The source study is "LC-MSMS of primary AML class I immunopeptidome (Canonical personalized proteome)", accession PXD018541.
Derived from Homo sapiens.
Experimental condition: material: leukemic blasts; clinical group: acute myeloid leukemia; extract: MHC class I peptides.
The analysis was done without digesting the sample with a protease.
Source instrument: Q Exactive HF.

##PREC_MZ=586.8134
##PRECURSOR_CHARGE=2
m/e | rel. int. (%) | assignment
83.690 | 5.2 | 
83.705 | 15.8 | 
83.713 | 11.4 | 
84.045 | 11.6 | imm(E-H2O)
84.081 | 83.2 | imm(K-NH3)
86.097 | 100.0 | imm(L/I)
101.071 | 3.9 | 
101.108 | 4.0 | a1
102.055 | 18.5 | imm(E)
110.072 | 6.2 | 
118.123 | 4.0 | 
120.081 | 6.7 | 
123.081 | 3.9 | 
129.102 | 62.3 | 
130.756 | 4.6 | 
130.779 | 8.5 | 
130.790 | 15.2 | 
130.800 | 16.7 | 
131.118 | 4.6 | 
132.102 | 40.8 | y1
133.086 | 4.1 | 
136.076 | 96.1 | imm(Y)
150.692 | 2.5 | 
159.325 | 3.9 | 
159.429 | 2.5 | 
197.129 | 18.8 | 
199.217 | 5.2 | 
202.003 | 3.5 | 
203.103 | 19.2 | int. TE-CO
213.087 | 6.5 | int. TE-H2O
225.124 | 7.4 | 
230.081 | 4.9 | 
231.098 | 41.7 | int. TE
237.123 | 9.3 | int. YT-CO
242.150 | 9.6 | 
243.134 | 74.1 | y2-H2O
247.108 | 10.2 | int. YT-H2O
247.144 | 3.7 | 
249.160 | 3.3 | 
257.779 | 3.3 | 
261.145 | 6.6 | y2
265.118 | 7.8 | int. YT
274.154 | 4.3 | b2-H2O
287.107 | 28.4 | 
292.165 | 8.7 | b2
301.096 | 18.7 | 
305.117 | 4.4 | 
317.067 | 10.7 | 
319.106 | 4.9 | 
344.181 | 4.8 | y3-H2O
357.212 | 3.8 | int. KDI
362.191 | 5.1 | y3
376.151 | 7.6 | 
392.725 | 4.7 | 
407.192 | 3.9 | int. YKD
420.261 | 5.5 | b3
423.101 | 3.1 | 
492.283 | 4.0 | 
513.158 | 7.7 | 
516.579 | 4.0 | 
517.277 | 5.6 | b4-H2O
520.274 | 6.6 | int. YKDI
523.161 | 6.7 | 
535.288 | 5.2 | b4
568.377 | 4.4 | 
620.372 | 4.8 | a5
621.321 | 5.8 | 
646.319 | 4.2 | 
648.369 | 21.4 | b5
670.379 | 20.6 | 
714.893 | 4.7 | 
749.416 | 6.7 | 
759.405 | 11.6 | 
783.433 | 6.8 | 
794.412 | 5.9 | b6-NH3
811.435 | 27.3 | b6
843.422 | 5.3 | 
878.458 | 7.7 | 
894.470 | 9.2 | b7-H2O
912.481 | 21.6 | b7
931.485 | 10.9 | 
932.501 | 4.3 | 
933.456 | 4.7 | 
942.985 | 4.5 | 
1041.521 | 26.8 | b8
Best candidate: KYKDIYTEL (very high, 99%)
Modified residues: none | Formula: C55H85N11O17 | Monoisotopic mass: 1171.6125 Da | Mass error: -0.2 ppm | Intensity explained: 61% | Protein: Myosin phosphatase Rho-interacting protein (MPRIP, Q6WCQ1) | Taxon: Homo sapiens | Order not fixed by the main ion series: K1-Y2